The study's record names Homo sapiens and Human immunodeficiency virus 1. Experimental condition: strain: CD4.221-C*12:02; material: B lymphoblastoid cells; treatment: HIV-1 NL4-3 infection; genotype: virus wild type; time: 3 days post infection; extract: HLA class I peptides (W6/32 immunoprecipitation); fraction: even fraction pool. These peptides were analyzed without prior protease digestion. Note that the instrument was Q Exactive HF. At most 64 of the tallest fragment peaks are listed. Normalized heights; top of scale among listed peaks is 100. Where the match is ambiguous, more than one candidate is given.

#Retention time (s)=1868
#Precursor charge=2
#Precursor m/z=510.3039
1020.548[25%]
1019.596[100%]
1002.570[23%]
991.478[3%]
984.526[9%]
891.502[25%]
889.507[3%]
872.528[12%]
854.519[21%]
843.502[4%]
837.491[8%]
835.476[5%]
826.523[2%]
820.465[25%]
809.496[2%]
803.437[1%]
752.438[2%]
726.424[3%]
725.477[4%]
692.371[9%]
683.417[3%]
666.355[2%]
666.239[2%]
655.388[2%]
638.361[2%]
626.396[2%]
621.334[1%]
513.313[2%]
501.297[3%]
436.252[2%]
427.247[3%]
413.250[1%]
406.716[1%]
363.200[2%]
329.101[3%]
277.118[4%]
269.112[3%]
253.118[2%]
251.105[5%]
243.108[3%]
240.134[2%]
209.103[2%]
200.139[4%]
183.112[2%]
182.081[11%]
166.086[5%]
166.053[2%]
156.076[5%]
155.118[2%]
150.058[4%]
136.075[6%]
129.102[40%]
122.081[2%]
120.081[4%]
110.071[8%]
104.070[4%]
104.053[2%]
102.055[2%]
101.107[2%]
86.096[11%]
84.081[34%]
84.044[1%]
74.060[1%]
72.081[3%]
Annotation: y(1) +F = 166.086; y(5) = 621.334; y(6) +A = 692.371; y(7) +K = 820.465; y(8) +A = 891.502; b(2) +KA = 200.139; b(7) = 725.477; b(8) +E = 854.519; y(2)-H2O = 277.118; y(7)-NH3 = 803.437; b(2)-NH3 = 183.112; b(8)-NH3 = 837.491; a(1) = 101.107; a(8) = 826.523; p-H2O++ = 501.297; p = 1019.596; immonium E-H2O = 84.044; immonium K-NH3 = 84.081; immonium L/I = 86.096; immonium E = 102.055; immonium F = 120.081
Assignment: KAKARGLEF
Match probability: 0.99
Modifications: none; Calculated mass: 1018.5924 Da; Cleavages seen: 6 of 8; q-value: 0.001; Protein's organism: Homo sapiens; Observed mass: 1018.593 Da